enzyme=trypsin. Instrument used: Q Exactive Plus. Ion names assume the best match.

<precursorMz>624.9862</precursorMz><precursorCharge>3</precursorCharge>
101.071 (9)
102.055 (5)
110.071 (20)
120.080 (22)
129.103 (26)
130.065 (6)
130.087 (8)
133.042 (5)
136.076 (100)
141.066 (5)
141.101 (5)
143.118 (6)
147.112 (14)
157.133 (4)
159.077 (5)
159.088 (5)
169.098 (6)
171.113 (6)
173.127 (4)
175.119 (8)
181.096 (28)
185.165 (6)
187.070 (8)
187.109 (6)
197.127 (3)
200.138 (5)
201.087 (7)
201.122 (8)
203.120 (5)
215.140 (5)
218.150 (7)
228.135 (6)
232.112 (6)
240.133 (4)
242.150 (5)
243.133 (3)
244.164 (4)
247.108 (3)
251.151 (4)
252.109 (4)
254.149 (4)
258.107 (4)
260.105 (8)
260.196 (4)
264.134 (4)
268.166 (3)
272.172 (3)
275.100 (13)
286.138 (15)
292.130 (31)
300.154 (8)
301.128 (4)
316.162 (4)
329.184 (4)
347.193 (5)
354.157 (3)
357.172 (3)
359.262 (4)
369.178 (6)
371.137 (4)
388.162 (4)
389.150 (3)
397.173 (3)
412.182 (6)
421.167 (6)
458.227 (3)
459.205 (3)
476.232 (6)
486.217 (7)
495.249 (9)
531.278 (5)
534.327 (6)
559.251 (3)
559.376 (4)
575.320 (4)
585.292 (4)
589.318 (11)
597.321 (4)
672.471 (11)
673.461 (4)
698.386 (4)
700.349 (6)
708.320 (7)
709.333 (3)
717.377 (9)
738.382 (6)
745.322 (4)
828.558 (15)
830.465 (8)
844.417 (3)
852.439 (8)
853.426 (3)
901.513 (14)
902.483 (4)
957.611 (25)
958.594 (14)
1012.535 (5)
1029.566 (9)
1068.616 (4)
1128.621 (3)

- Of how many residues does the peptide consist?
  Length: 17 residues.

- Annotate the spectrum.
  101.071 imm. Q
102.055 imm. E
129.103 y1-H2O
130.087 y1-NH3
133.042 imm. C(cam)
147.112 y1
159.077 a2
187.070 b2
200.138 y2-H2O
201.122 y2-NH3
218.150 y2
286.138 b3
300.154 internal-VAE
329.184 y3-H2O
347.193 y3
357.172 b4
371.137 internal-EVC[Carbamidomethyl]-H2O
388.162 internal-C[Carbamidomethyl]VQ
389.150 internal-EVC[Carbamidomethyl]
458.227 y4-H2O
459.205 y4-NH3
476.232 y4
486.217 b5
585.292 b6
589.318 y5
700.349 y6-NH3
717.377 y6
745.322 b7
830.465 y7
901.513 y8
1012.535 y9-NH3
1029.566 y9
1128.621 y10

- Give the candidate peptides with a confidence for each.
  ADVAEVC[Carbamidomethyl]VQALQLEEAK (prob. 99%)

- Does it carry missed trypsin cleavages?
  Zero.

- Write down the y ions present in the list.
  y1, y2, y3, y4, y5, y6, y7, y8, y9 and y10.

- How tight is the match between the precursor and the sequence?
  Calculation gives m/z 624.9839, hence an error of +3.7 ppm.

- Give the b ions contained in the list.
  b2, b3, b4, b5, b6 and b7.